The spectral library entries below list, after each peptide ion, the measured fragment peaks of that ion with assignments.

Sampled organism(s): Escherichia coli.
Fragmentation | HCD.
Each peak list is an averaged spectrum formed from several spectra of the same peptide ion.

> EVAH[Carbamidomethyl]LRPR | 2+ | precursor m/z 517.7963
129.103	35	?
130.087	14	?
136.076	7	?
142.123	19	?
143.118	12	int. VA-CO
147.113	15	?
152.107	10	?
156.077	50	?
157.109	25	y1-H2O
158.093	14	y1-NH3
167.093	75	?
171.113	9	int. VA
173.129	40	?
175.119	52	y1
183.114	26	?
187.144	21	?
195.088	14	?
197.129	9	?
201.124	100	a2
204.135	8	?
211.109	9	b2-H2O
212.140	16	?
213.099	37	?
215.140	17	?
217.909	18	?
217.936	21	?
225.099	11	?
229.119	29	b2
238.131	9	int. AH[Carbamidomethyl]-CO
245.077	7	?
248.120	8	?
255.146	20	y2-NH3
258.145	8	?
266.125	26	int. AH[Carbamidomethyl]
272.173	55	y2
274.188	11	?
283.142	9	?
296.198	9	?
296.647	19	?
302.686	9	?
308.173	7	int. H[Carbamidomethyl]L
338.207	23	?
340.163	10	?
347.215	8	?
359.710	42	y5-NH3++
368.222	35	y5++
373.725	8	?
382.218	11	b6++
382.729	10	?
383.717	13	?
385.258	13	?
395.230	33	y6-NH3++
398.181	18	?
403.742	55	y6++
411.247	23	y3-NH3
423.202	9	?
428.275	12	y3
430.742	19	b7++
439.748	14	?
444.763	9	y7-NH3++
448.233	18	?
453.276	48	y7++
455.226	14	?
465.141	8	?
466.244	17	a4
476.228	13	b4-H2O
477.225	7	b4-H2O isotope
478.222	13	?
478.776	16	?
481.326	16	?
487.231	10	?
487.780	13	?
493.137	9	?
494.237	31	b4
495.231	46	?
496.788	10	?
499.339	10	?
500.283	37	?
500.778	25	?
508.243	12	?
508.795	76	precursor-H2O++
509.289	94	precursor-NH3++
524.333	52	y4-NH3
535.741	8	?
541.359	33	y4
544.744	9	?
579.335	10	a5
592.285	42	?
607.315	11	b5
650.379	9	?
675.403	7	?
687.333	8	?
718.418	21	y5-NH3
735.441	16	y5
763.429	14	b6
789.455	27	y6-NH3
806.480	16	y6
836.398	7	?
860.484	8	b7
878.488	21	?
Certainty: 99%